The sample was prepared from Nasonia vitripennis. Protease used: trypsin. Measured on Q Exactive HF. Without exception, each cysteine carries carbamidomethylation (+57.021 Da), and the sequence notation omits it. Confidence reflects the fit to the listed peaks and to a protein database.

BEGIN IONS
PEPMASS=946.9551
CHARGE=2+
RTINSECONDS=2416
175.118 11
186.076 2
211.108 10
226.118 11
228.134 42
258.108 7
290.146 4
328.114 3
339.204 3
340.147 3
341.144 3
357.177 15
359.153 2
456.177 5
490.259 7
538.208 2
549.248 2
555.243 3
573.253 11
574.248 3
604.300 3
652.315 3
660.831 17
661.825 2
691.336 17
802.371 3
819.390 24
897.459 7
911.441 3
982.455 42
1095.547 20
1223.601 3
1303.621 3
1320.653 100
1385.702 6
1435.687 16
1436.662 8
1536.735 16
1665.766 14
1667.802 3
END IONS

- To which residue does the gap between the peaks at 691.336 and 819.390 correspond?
  The gap amounts to 128.054; the matching residue is glutamine (Q) at residue mass 128.059.

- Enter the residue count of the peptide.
  Residues: 16.

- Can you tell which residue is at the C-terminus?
  Arginine (R).

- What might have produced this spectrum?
  VQETDPQLYQSNTVDR [0.99]

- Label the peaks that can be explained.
  y1 = 175.12; b2-NH3 = 211.11; int(PQ) = 226.12; b2 = 228.13; int(QE) = 258.11; y2 = 290.15; int(PQL) = 339.20; b3-NH3 = 340.15; int(DPQ) = 341.14; b3 = 357.18; int(QET) = 359.15; y4 = 490.26; b5-H2O = 555.24; b5 = 573.25; y5 = 604.30; y11-NH3^2 = 652.32; y11^2 = 660.83; y6 = 691.34; y7-NH3 = 802.37; y7 = 819.39; b8 = 911.44; y8 = 982.46; y9 = 1095.55; y10 = 1223.60; y11-NH3 = 1303.62; y11 = 1320.65; y12 = 1435.69; y13 = 1536.74; y14 = 1665.77

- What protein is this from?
  Tudor domain-containing protein 3 (100121403, A0A7M7G6H4), residues 522 to 537.